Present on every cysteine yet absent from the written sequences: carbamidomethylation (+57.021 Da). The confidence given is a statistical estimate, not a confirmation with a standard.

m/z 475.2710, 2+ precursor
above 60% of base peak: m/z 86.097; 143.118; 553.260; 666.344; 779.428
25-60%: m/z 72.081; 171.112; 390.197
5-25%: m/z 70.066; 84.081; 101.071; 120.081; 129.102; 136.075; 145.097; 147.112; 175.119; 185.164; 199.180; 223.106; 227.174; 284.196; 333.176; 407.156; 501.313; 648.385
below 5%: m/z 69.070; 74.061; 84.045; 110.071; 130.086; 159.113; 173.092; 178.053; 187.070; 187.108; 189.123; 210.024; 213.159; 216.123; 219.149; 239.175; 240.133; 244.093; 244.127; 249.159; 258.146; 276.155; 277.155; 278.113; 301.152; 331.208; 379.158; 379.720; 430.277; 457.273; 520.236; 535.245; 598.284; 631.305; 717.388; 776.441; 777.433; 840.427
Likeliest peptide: AVILYGGEK
How sure: secure
Runners-up: none found
Modifications: none
Chemical formula: C44H72N10O13
Calculated monoisotopic mass: 948.5280 Da
Precursor error: -0.6 ppm
Cleavages seen: 7 of 8
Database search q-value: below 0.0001
Protein: enoyl-CoA hydratase (RAM_08195, A0A9R0NT39)
Location: 49-57
Neutral mass: 948.527 Da
Fragment ions: 143.118 [a2], 86.097 [Imm-L/I], 553.260 [y5], 666.344 [y6], 779.428 [y7], 72.081 [Imm-V], 171.112 [b2], 390.197 [y4], 199.180 [IL-CO internal], 284.196 [b3], 129.102 [y1-H2O], 227.174 [IL internal], 333.176 [y3], 136.075 [Imm-Y], 147.112 [y1], 84.081 [Imm-K-NH3], 407.156 [YGGE internal], 185.164 [VI-CO internal], 258.146 [y2-H2O], 84.045 [Imm-E-H2O], 276.155 [y2], 213.159 [VI internal], 535.245 [y5-H2O], 277.155 [LY internal], 187.070 [GE internal], 278.113 [YGG internal], 130.086 [y1-NH3], 244.093 [GGE internal], 249.159 [LY-CO internal]

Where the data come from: Derived from Amycolatopsis mediterranei S699. Recorded for this sample: material: cells. For digestion, trypsin was used. The peptides were measured on Q Exactive.